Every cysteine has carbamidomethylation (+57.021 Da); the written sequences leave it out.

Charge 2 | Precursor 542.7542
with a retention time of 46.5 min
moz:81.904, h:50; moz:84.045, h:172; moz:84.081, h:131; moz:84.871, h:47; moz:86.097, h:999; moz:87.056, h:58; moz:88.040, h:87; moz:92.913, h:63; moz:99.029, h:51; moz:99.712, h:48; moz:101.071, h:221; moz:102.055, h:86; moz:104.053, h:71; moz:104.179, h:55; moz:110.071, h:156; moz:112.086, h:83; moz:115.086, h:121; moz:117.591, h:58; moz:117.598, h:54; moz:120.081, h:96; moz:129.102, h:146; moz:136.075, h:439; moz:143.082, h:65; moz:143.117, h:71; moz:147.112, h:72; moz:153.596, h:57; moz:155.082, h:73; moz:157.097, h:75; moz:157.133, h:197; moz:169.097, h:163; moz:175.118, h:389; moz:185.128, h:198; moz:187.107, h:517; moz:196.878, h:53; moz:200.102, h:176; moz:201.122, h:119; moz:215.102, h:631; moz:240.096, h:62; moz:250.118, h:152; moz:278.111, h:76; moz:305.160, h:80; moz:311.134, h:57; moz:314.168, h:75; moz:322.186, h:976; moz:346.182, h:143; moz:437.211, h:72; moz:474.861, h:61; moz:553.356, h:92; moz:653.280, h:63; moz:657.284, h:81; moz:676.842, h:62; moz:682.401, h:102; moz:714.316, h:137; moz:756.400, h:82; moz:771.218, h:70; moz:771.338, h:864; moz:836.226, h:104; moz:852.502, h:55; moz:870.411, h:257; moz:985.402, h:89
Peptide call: VDVGGGYDFR (confidence 99%)
Mods: none
Formula: C48H69N13O16
Calculated mass: 1083.4985 Da
Mass error: -4.3 ppm
Order not fixed by the main ion series: V1-D2, G5-Y7
Peaks accounted for: y_2+ = 322.186, y_7+ = 771.338, b_2+ = 215.102, a_2+ = 187.107, imm(Y) = 136.075, y_1+ = 175.118, y_8+ = 870.411, int. VG-CO = 129.102, y_6+ = 714.316, imm(F) = 120.081, imm(D) = 88.040, imm(R-NH3) = 112.086, y_2-NH3+ = 305.160, int. GGY = 278.111, b_3+ = 314.168, int. VG = 157.097, y_3+ = 437.211

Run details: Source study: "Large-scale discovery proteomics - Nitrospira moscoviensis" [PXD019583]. Source species: Nitrospira moscoviensis. The sample: run type: fraction series; strain: M-1; genome: NZ_CP011801.1; material: cells; medium: NOB mineral salts medium with nitrite; setting: membrane bioreactor, steady state; extract: soluble protein fraction, high pH reversed-phase fractionated; fraction: high pH fraction 8. Digestion: trypsin. Source instrument: Q Exactive.